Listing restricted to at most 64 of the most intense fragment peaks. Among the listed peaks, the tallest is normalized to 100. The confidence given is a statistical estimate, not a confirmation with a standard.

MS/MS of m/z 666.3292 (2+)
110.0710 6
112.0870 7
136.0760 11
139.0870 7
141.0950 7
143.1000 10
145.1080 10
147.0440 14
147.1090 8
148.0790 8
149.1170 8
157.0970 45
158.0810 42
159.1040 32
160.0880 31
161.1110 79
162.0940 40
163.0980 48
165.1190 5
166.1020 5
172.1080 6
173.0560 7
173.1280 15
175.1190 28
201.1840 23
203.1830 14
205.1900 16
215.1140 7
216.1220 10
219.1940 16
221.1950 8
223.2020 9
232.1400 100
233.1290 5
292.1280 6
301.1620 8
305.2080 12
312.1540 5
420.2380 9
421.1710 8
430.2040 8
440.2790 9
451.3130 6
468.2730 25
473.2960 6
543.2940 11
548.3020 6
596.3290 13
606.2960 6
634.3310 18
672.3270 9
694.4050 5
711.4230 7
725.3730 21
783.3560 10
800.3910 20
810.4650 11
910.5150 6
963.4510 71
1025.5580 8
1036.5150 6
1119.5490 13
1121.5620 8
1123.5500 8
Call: [+304.2054]-YQEIM[+15.9949]N[+0.9840]GR - 98%
Mods: an iTRAQ 8-plex tag on the N-terminus, oxidation on M5 and deamidation on N6; Elemental formula: C49[13C]7H90N15[15N]O19S; Calculated mass: 1330.6494 Da; Error: -4.2 ppm; Explained intensity: 25%; Backbone bonds with an ion: 5 of 7; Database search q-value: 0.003; Protein match: Protein fucoxanthin chlorophyll a/c protein (Lhcr12, B7FQE0); Location: 172-179; Residues whose order the peaks leave open: I4-N6
Annotation: 232.1400 (y(2)), 175.1190 (y(1)), 468.2730 (b(1)), 725.3730 (b(3)), 634.3310 (p-CH4SO(2+)), 596.3290 (b(2)), 136.0760 (Imm-Y), 440.2790 (a(1)), 672.3270 (y(6)-CH4SO), 430.2040 (y(4)-CH4SO), 112.0870 (Imm-R-NH3), 215.1140 (y(2)-NH3), 1036.5150 (b(6)-CH4SO)

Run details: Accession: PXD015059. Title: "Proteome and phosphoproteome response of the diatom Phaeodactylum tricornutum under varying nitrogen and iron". In terms of species, the sample is from Phaeodactylum tricornutum. Sample details: material: cells. For digestion, trypsin was used. MS used: LTQ Orbitrap Velos.